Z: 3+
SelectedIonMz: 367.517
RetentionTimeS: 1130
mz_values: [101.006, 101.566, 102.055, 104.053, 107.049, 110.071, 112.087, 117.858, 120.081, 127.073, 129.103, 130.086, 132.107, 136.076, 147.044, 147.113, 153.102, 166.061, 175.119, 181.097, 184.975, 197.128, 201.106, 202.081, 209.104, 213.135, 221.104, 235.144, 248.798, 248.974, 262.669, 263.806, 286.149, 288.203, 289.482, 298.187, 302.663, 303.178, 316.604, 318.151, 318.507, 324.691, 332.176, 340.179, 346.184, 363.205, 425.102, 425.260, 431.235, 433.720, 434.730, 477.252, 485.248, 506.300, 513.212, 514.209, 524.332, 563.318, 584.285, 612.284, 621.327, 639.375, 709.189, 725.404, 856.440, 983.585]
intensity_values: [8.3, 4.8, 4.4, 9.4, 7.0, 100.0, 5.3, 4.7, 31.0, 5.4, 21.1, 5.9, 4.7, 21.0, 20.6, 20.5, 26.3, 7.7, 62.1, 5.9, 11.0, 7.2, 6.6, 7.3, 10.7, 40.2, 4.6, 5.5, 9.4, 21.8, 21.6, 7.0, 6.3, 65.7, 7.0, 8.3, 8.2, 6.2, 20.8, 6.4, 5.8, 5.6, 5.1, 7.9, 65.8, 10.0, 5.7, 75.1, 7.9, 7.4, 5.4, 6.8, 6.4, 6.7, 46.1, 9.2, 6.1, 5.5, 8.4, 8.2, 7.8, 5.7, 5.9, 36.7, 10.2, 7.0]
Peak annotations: 104.053 (immonium M), 110.071 (immonium H), 112.087 (immonium R-NH3), 175.119 (y1+), 181.097 (b2-CH4SO+), 202.081 (int. SN), 213.135 (y3++), 262.669 (y4++), 288.203 (y2+), 346.184 (precursor-CH4SO+++), 363.205 (y6++), 425.260 (y3+), 477.252 (y8++), 513.212 (b5-CH4SO+), 524.332 (y4+), 612.284 (b6-CH4SO+), 725.404 (y6+), 856.440 (y7+)
Rank 1: M[Oxidation]PMSNVHLR
P(correct): 70%
Lower-ranked matches: MPM[Oxidation]SNVHLR 25%
These differ only in where the modification sits.
Protein's organism: Homo sapiens; Observed mass: 1099.529 Da

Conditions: The biological source of the sample is Homo sapiens. Experimental condition: method: Q Exactive, LC-MS/MS. Proteins were proteolysed with trypsin. Ions fragmented via HCD.